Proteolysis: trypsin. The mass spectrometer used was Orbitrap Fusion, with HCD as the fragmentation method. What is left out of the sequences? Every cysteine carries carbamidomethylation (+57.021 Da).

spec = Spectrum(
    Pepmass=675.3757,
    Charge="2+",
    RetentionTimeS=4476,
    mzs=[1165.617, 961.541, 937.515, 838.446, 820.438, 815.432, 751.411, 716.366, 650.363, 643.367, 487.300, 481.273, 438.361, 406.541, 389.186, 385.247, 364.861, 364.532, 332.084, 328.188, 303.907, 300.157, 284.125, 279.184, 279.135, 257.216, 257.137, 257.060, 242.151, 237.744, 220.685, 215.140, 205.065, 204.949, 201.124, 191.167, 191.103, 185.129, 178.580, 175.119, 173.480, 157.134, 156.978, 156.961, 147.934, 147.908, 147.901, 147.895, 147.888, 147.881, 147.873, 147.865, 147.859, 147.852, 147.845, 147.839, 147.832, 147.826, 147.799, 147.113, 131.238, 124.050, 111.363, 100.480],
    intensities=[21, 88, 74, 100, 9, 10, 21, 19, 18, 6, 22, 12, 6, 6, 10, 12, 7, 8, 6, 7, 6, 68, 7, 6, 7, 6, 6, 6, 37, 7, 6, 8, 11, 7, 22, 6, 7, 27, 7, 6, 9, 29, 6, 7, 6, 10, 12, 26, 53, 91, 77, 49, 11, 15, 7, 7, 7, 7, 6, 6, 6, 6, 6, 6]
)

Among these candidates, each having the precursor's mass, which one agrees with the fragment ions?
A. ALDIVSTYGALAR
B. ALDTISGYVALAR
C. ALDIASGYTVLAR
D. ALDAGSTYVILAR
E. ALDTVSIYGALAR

Option: A; peptide: ALDIVSTYGALAR.

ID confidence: almost certain, 99%
What each peak is: 157.13 (a2), 175.12 (y1), 185.13 (b2), 242.15 (GAL internal), 300.16 (b3), 328.19 (DIV internal), 487.30 (y5), 650.36 (y6), 751.41 (y7), 820.44 (y8-18), 838.45 (y8), 937.52 (y9), 1165.62 (y11)